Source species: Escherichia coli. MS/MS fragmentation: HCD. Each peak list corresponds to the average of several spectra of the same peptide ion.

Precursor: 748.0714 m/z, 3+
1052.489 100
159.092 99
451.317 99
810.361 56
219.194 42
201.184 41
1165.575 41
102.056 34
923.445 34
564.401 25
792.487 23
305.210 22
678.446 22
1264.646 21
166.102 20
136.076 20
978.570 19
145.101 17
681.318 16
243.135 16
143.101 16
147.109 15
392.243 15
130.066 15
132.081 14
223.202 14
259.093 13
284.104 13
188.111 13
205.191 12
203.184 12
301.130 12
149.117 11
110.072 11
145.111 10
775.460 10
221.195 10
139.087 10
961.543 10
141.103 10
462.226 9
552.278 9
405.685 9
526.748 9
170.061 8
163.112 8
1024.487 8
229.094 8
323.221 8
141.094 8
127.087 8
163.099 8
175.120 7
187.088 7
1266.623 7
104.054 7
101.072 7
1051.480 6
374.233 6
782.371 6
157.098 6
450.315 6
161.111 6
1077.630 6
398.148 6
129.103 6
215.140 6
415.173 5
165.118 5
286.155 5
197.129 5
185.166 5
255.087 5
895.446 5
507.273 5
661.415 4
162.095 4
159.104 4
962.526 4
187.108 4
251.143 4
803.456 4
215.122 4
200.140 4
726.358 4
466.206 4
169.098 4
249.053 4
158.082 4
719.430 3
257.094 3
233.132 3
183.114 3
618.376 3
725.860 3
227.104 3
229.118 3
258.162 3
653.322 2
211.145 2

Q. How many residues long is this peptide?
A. A total of 13 residues.

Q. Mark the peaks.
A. y1+ +K(itraq8) (451.317); y2+ +I (564.401); y3+ +N (678.446); y4+ +N (792.487); y5+ +W (978.570); y6+ +V (1077.630); b1+ +(itraq8)-S (392.243); b2+ +C(cam) (552.278); b3+ +E (681.318); b4+ +E (810.361); b5+ +L (923.445); b6+ +E (1052.489); b7+ +I (1165.575); b8+ +V (1264.646); y3-NH3+ (661.415); y4-NH3+ (775.460); y5-NH3+ (961.543); a3+ (653.322); a4+ (782.371); a5+ (895.446); a6+ (1024.487); internal EL-CO (215.140); internal NN (229.094); internal EL (243.135); internal VW-CO (258.162); internal EE (259.093); internal VW (286.155); internal WN (301.130); internal WNN (415.173); imm(E) (102.056); imm(W) (159.092); cleaved tag (305.210)

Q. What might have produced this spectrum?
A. (itraq8)-SC(cam)EELEIVWNNIK(itraq8) (almost certain)